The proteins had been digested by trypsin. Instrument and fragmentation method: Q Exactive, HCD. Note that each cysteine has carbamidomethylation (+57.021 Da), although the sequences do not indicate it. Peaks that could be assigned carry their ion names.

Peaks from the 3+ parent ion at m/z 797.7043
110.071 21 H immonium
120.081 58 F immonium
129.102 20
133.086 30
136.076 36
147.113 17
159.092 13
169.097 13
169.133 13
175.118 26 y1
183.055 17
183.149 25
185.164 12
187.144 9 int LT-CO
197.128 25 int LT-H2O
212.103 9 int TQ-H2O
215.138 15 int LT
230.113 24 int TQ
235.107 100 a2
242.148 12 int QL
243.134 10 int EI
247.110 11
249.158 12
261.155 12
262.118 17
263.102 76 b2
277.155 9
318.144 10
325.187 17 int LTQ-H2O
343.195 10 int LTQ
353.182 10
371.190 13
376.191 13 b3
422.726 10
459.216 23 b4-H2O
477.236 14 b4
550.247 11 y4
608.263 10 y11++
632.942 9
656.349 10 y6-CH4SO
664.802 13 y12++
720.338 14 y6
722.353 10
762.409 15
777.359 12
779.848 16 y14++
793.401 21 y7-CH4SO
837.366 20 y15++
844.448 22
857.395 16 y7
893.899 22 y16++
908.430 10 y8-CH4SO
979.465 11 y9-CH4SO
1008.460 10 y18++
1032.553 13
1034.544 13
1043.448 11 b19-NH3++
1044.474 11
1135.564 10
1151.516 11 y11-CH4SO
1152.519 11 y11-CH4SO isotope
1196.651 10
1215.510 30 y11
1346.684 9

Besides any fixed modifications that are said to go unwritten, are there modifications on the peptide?
Yes, this peptide carries oxidation on M19.

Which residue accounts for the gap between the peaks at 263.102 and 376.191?
Gap 113.089: leucine or isoleucine (L/I), residue mass 113.084.

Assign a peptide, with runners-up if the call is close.
DFLTQLDTEIGDADHGLNM(+15.99)NR, probability 99%

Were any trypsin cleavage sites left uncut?
No site was missed.